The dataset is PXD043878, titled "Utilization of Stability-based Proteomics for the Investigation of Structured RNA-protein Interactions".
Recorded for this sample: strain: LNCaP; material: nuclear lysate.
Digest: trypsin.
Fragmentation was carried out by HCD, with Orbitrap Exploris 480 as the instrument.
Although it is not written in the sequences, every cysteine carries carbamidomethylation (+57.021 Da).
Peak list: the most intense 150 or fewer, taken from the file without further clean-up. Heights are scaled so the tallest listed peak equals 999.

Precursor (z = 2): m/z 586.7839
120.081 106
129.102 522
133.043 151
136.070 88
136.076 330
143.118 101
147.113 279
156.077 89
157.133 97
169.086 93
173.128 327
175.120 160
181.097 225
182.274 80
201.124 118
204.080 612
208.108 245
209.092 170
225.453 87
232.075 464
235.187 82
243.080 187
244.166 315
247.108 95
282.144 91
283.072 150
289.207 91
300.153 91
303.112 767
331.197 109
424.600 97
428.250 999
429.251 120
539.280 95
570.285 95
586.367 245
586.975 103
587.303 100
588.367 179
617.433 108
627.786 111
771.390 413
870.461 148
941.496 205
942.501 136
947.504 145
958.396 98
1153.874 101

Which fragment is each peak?
y1 +K = 147.113; y3 +PS = 331.197; y4 +P = 428.250; y7 +DVE = 771.390; y8 +V = 870.461; y9 +A = 941.496; b2 +CA = 232.075; b3 +A = 303.112; y1-H2O = 129.102; y5-H2O = 539.280; a1 = 133.043; a2 = 204.080; internal PPS = 282.144; y4 isotope = 429.251; y9 isotope = 942.501

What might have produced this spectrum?
CAAVDVEPPSK
Conf.: very high

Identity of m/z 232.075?
The identity of the m/z 232.075 peak is b2: the first 2 residues (CA), charge 1+.

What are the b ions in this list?
b2 and b3.